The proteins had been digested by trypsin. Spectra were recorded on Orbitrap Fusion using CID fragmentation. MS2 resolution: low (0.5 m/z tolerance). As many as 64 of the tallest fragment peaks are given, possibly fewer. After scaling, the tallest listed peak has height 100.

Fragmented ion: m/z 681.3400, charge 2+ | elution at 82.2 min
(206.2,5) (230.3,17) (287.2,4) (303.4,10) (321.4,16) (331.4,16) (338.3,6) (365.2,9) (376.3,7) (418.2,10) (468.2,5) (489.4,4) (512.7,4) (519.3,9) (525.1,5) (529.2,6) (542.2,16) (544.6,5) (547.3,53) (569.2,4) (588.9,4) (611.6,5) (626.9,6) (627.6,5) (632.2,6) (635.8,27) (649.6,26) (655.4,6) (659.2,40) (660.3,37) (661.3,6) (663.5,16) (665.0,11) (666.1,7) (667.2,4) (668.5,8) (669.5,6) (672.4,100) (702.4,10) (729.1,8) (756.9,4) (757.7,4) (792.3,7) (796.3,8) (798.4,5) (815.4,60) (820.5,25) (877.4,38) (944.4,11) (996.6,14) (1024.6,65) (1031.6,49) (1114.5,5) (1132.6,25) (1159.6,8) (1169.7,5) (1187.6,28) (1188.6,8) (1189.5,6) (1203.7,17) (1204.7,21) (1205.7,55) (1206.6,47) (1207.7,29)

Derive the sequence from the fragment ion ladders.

From precursor m/z 681.3400 and charge 2+, the neutral mass comes to 1360.665 Da.

y series | from C-terminus | start H2O + H+ (19.018):
y2 338.3: +319.3 = a mass that would fit R + Y
y4 542.2: +203.9 = a mass that would fit F + G, or G + M(+15.99)
y5 702.4: +160.2 = C(+57.02)
y6 815.4: +113.0 = L/I
y7 944.4: +129.0 = E
y8 1031.6: +87.2 = S
Subtract the last y ion from the whole peptide (MH+): 330.1 = T with the terminal +229.16

Series: b; read from: N-terminus; start: a proton (1.007):
b1 331.4: +330.4 = T with the terminal +229.16
b2 418.2: +86.8 = S
b3 547.3: +129.1 = E
b5 820.5: +273.2 = a mass that would fit C(+57.02) + L/I, or S + W
b6 877.4: +56.9 = G
b7 1024.6: +147.2 = F
b8 1187.6: +163.0 = Y
From the last b ion up to MH+ less water: 156.1 = R

The matching peptide is [TMT6plex]-TSELC[Carbamidomethyl]GFYR; 1360.665 Da is its calculated mass. The ladders do not distinguish L from I.

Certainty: very high
Assignments: 338.3 (y(2)), 542.2 (y(4)), 702.4 (y(5)), 815.4 (y(6)), 944.4 (y(7)), 1031.6 (y(8)), 331.4 (b(1)), 418.2 (b(2)), 547.3 (b(3)), 820.5 (b(5)), 877.4 (b(6)), 1024.6 (b(7)), 1187.6 (b(8)), 468.2 (y(3)-NH3), 798.4 (y(6)-NH3), 529.2 (b(3)-H2O), 1169.7 (b(8)-H2O), 303.4 (a(1)), 519.3 (a(3)), 1159.6 (a(8)), 672.4 (precursor-H2O 2+), 1188.6 (b(8) M+1)